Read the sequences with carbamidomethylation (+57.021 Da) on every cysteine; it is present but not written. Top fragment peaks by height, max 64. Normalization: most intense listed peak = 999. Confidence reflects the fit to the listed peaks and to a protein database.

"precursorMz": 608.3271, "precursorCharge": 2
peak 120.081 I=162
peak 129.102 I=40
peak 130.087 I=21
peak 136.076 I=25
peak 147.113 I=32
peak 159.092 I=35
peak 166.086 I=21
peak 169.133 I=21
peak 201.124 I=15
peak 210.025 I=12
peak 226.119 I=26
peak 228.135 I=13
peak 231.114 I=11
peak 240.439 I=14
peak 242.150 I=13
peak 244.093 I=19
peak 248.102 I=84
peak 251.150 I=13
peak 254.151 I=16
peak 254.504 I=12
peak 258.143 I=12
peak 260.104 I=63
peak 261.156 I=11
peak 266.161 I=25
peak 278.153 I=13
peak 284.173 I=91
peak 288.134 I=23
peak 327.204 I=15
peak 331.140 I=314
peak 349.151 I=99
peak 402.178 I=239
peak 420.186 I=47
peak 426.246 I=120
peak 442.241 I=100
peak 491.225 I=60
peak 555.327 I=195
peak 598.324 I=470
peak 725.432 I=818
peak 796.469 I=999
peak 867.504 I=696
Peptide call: [Carbamyl]-GFTAAGILSAHK
Probability: 90%
Modifications: carbamylation on the N-terminus
Molecular formula: C54H86N16O16
Share of listed intensity explained: 81%
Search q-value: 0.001
From protein: Pyrroline-5-carboxylate reductase 2 (PYCR2, Q96C36)
Position in protein: 18-29
Species: Homo sapiens
Neutral mass: 1214.640 Da
Order not shown by the fragments: G1-F2, G6-I7, S9-A10
Peaks accounted for: {"120.081": "Imm-F", "129.102": "y1-H2O+", "130.087": "y1-NH3+", "147.113": "y1+", "201.124": "internal LS", "242.150": "internal AGI", "248.102": "b2+", "266.161": "y2-H2O+", "284.173": "y2+", "331.140": "b3-H2O+", "349.151": "b3+", "402.178": "b4-H2O+", "420.186": "b4+", "442.241": "y4+", "491.225": "b5+", "555.327": "y5+", "725.432": "y7+", "796.469": "y8+", "867.504": "y9+"}

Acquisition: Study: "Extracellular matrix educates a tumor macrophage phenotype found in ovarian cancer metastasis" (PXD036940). Taxonomy: Homo sapiens. The sample was digested using trypsin. Instrument used: Q Exactive.